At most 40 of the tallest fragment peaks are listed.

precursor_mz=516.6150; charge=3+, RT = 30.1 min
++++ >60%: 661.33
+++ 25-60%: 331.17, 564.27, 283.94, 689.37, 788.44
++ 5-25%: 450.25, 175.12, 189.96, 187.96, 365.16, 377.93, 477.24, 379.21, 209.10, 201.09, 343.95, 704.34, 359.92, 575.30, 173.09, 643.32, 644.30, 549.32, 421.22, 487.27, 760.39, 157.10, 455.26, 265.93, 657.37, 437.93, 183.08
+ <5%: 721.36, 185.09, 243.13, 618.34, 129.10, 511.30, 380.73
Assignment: LQHAPAAVVPSSSQR, firm
Error: +1.0 ppm
Explained intensity: 61%
Bonds covered: 9 of 14
Measured neutral mass: 1546.823 Da
Fragment matches: {"661.33": "y(6)", "331.17": "y(6)++", "564.27": "y(5)", "689.37": "b(7)", "788.44": "b(8)", "450.25": "b(4)", "175.12": "y(1)", "477.24": "y(4)", "379.21": "b(3)", "209.10": "internal-HA", "643.32": "y(6)-H2O", "644.30": "y(6)-NH3", "760.39": "y(7)", "157.10": "internal-PS-CO", "185.09": "internal-PS", "618.34": "b(6)"}

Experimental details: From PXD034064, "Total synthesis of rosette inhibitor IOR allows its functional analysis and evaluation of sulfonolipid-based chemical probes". Cleavage enzyme: trypsin.